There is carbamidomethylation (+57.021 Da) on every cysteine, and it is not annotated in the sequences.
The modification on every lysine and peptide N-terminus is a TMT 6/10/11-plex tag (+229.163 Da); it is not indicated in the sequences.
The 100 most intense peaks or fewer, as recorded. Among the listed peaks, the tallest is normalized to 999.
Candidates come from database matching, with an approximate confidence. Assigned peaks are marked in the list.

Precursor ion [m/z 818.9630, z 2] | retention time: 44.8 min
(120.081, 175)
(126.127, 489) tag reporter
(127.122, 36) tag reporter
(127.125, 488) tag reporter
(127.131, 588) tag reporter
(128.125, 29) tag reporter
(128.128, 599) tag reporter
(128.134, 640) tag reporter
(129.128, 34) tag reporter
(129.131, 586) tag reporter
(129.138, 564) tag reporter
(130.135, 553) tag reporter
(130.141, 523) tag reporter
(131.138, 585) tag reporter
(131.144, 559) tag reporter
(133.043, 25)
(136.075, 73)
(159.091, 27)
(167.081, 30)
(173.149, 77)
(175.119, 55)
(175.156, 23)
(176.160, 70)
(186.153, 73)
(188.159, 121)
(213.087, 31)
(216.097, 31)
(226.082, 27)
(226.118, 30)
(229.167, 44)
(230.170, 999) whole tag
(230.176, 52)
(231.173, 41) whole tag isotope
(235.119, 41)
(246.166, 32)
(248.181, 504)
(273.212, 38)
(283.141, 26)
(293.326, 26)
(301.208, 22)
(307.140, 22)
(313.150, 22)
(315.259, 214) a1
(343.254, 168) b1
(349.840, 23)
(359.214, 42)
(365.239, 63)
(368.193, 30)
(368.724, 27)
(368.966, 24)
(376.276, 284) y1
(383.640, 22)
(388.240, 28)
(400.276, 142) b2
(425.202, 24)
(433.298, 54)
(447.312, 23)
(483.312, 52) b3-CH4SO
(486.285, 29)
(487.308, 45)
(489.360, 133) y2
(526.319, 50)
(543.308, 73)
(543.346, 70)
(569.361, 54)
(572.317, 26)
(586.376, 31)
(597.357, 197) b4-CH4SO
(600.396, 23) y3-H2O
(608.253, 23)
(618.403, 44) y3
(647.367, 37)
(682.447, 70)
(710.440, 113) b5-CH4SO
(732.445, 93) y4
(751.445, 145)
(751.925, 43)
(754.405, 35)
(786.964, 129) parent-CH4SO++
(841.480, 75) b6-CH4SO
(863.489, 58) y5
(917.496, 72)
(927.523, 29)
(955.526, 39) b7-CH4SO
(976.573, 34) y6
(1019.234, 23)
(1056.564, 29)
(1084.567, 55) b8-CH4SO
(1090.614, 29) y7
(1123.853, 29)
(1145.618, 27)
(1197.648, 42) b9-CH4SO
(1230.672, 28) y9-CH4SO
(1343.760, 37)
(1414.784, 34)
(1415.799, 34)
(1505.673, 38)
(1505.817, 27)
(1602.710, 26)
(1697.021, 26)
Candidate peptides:
- LGM(ox)NLMNELK (99%)
PTMs: oxidation on M3
Elemental formula: C65[13C]8H127N15[15N]2O20S2
Calculated mass: 1635.9094 Da
Precursor mass error: +1.3 ppm
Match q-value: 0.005
Species: Rattus norvegicus
Order not fixed by the main ion series: none

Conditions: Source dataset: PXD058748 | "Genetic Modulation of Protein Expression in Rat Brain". The sample was sourced from Rattus norvegicus. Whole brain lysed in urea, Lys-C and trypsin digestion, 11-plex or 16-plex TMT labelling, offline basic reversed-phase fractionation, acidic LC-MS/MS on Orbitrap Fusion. Sample conditions: material: whole brain. Protein cleavage by trypsin. Spectra were recorded on Orbitrap Fusion using HCD fragmentation.